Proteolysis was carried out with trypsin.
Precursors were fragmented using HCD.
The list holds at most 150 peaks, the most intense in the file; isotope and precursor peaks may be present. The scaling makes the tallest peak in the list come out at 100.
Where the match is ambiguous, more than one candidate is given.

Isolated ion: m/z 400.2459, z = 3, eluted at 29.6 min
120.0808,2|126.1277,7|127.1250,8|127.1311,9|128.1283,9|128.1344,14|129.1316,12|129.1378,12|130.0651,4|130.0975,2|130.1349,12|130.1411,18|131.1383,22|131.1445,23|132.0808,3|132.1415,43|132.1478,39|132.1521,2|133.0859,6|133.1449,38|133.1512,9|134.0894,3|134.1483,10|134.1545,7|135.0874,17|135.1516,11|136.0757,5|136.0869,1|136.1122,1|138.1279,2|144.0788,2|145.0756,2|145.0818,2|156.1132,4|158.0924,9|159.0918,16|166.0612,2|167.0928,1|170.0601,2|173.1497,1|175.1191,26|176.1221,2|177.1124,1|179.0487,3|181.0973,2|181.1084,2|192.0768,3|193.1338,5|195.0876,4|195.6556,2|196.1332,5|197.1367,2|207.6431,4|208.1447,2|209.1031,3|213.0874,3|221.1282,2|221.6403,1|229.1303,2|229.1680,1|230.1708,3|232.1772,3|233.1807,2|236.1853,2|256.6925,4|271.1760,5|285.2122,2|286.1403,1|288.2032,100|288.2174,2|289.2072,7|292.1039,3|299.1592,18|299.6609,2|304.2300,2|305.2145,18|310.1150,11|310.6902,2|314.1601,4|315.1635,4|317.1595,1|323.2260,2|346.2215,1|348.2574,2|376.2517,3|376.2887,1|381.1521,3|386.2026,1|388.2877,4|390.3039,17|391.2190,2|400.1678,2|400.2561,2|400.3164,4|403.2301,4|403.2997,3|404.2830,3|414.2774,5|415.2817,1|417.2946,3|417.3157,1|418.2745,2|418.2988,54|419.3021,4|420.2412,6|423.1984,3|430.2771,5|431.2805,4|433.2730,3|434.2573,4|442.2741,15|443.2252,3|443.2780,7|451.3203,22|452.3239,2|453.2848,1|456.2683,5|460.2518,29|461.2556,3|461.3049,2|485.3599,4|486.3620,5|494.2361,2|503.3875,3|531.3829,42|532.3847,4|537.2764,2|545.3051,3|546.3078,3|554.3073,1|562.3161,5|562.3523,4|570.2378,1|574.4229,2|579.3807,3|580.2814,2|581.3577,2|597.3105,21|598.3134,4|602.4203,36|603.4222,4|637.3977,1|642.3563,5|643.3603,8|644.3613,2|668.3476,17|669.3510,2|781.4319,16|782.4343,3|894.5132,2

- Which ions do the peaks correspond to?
  y1: 175.1191
y2: 288.2032
y3: 403.2301
y4: 460.2518
y5: 597.3105
y5^2: 299.1592
y6: 668.3476
y7: 781.4319
y7^2: 391.2190
b1: 418.2988
b2: 531.3829
b3: 602.4203
b6^2: 456.2683
y1-NH3: 158.0924
y2-NH3: 271.1760
y3-NH3: 386.2026
y4-NH3: 443.2252
y5-NH3: 580.2814
a1: 390.3039
a2: 503.3875
a3: 574.4229
int. HG-CO: 167.0928
int. AH-CO: 181.1084
int. HG: 195.0876
int. AH: 209.1031
int. GDL: 286.1403
int. HGD: 310.1150
int. AHGD: 381.1521
int. HGDL: 423.1984
whole tag: 305.2145
reporter: 126.1277
reporter: 127.1250
reporter: 127.1311
reporter: 128.1283
reporter: 128.1344
reporter: 129.1316
reporter: 129.1378
reporter: 130.1349
reporter: 130.1411
reporter: 131.1383
reporter: 131.1445
reporter: 132.1415
reporter: 132.1478
reporter: 132.1521
reporter: 133.1449
reporter: 133.1512
reporter: 134.1483
reporter: 134.1545
reporter: 135.1516
y1+i: 176.1221
y2+i: 289.2072
y5^2+i: 299.6609
b1+i: 419.3021
y4+i: 461.2556
b2+i: 532.3847
y5+i: 598.3134
b3+i: 603.4222
y6+i: 669.3510
y7+i: 782.4343

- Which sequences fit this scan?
  1) [TMTpro]-ILAHGDLR (confidence 0.99)

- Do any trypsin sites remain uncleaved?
  Zero.